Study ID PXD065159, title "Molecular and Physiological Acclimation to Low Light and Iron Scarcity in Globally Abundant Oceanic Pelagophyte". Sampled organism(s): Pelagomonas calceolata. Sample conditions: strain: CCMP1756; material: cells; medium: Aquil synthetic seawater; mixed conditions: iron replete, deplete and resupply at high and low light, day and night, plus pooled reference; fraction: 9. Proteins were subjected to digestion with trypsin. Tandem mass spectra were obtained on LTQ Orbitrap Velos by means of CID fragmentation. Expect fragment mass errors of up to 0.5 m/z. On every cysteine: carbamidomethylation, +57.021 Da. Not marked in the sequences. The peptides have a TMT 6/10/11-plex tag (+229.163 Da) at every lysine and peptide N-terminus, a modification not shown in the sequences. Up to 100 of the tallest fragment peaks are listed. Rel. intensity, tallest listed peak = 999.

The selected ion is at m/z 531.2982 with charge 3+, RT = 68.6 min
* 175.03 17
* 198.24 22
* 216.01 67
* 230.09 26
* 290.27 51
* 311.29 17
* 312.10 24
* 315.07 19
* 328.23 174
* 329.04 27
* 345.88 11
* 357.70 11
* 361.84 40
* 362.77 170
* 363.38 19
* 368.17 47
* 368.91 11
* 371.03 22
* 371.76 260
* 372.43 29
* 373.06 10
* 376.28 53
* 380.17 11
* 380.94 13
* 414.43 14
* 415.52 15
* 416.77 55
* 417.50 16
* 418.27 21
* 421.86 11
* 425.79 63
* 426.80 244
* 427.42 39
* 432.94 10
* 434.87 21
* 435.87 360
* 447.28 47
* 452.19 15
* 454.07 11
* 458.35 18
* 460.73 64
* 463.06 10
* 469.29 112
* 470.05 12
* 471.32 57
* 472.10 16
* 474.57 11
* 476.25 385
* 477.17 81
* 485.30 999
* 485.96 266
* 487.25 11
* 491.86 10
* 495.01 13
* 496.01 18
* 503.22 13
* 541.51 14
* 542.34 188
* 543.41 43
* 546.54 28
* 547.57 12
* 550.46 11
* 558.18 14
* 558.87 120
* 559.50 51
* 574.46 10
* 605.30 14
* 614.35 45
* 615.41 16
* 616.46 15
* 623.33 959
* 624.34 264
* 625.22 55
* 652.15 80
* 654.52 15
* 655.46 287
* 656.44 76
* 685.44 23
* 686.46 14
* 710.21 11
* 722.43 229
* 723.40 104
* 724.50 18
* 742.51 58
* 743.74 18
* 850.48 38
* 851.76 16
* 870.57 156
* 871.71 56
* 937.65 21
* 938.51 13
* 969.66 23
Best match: AIGALSQVFWDR - 0.99
Mods: only the fixed ones
Formula: C71[13C]4H115N18[15N]O19
Precursor error: +0.4 ppm
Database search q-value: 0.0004
Residues whose order the peaks leave open: A1-G3, D11-R12
Labelled peaks: 290.27 (y2+), 328.23 (b5++), 361.84 (y5++), 362.77 (b6-H2O++), 371.76 (b6++), 416.77 (y6-H2O++), 425.79 (y6++), 426.80 (b7-H2O++), 435.87 (b7++), 469.29 (y7++), 471.32 (b3+), 476.25 (y3+), 477.17 (y3+ M+1), 485.30 (b8++), 542.34 (b4+), 543.41 (b4+ M+1), 558.87 (b9++), 623.33 (y4+), 624.34 (y4+ M+1), 652.15 (b10++), 655.46 (b5+), 656.44 (b5+ M+1), 722.43 (y5+), 723.40 (y5+ M+1), 742.51 (b6+), 850.48 (y6+), 870.57 (b7+), 871.71 (b7+ M+1), 969.66 (b8+)